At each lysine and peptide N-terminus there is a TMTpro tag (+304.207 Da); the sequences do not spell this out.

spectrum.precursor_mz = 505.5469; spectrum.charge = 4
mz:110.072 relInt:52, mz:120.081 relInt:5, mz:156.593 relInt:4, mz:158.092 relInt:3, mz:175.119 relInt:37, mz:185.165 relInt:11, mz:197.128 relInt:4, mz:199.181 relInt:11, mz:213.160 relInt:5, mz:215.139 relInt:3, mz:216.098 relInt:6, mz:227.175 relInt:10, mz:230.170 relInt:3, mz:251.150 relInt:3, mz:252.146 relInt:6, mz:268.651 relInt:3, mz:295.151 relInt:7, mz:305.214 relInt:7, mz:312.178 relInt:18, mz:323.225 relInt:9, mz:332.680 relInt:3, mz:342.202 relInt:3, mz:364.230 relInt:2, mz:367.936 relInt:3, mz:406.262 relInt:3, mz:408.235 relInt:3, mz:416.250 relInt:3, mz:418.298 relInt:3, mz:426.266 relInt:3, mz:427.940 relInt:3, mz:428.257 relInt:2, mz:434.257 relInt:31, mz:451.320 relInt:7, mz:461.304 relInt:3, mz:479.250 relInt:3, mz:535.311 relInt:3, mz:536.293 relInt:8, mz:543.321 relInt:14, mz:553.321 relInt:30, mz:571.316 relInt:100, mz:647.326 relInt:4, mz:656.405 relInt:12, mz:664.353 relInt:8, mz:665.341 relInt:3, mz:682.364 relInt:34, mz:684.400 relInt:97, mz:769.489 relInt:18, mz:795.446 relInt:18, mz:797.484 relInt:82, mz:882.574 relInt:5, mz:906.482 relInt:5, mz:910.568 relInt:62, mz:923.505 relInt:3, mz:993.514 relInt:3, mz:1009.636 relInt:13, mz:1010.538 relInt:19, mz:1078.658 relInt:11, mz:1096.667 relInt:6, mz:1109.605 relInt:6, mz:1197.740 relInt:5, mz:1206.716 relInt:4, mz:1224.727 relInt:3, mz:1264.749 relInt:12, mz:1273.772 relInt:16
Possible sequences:
1. EHLILVSQLEQLHR (confidence 99%)
Molecular formula: C84[13C]7H152N24[15N]2O25 | Calculated mass: 2018.1597 Da | Share of listed intensity explained: 89% | Backbone bonds with an ion: 12 of 13 | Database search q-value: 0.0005 | From protein: Gamma-tubulin complex component 2 (TUBGCP2, Q9BSJ2) | Location: 302-315 | Neutral mass: 2018.158 Da | Order taken from the database: Q11-L12
Ions assigned: 110.072 imm. H; 156.593 y2++; 158.092 y1-NH3; 175.119 y1; 185.165 int LV-CO; 199.181 int LI-CO; 213.160 int LV; 216.098 int SQ; 227.175 int LI; 251.150 int HL; 268.651 y4-NH3++; 295.151 y2-NH3; 305.214 intact tag; 312.178 y2; 332.680 y5-H2O++; 406.262 a1; 408.235 y10+++; 434.257 b1; 535.311 y4-H2O; 536.293 y4-NH3; 543.321 a2; 553.321 y4; 571.316 b2; 656.405 a3; 664.353 y5-H2O; 665.341 y5-NH3; 682.364 y5; 684.400 b3; 769.489 a4; 795.446 y6; 797.484 b4; 882.574 a5; 906.482 y7-NH3; 910.568 b5; 923.505 y7; 993.514 y8-NH3; 1009.636 b6; 1010.538 y8; 1078.658 b7-H2O; 1096.667 b7; 1109.605 y9; 1206.716 b8-H2O; 1224.727 b8

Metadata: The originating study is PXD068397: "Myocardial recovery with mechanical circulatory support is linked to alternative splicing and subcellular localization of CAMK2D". In terms of species, the sample is from Homo sapiens. The digest was prepared with trypsin. These spectra were measured on Q Exactive HF-X. Peaks come from MaxQuant's processed lists, in which most multiply charged fragments are given as 1+.